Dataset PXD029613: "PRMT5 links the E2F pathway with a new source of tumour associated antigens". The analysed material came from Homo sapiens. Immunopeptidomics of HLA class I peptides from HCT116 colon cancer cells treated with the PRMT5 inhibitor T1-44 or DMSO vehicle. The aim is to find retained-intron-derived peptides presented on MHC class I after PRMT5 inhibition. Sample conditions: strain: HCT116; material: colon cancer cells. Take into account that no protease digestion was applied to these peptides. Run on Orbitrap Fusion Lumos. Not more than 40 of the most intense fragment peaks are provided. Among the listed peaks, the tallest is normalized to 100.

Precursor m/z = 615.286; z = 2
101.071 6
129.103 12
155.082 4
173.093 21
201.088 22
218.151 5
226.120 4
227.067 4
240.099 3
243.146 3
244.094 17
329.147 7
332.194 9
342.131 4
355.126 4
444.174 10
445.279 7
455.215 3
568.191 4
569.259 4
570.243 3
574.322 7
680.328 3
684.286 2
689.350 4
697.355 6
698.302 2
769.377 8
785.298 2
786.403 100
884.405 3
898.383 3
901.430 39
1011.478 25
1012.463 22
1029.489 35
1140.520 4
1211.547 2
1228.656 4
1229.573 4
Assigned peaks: Imm-Q = 101.071 | a2 = 173.093 | b2 = 201.088 | y2 = 218.151 | internal NK = 243.146 | internal QD = 244.094 | b3 = 329.147 | y3 = 332.194 | internal PDE = 342.131 | b4 = 444.174 | y4 = 445.279 | internal PDEL = 455.215 | internal PDELN = 569.259 | y5 = 574.322 | y6 = 689.350 | internal PDELNK = 697.355 | y7-NH3 = 769.377 | b7 = 785.298 | y7 = 786.403 | y8-NH3 = 884.405 | b8 = 898.383 | y8 = 901.430 | y9-H2O = 1011.478 | y9-NH3 = 1012.463 | y9 = 1029.489 | b10 = 1140.520 | precursor = 1229.573
Peptide matches:
- AEQDPDELNKA (firm)
Calculated monoisotopic mass: 1228.5572 Da; Intensity explained: 88%; Cleavages seen: 9 of 10; Observed mass: 1228.557 Da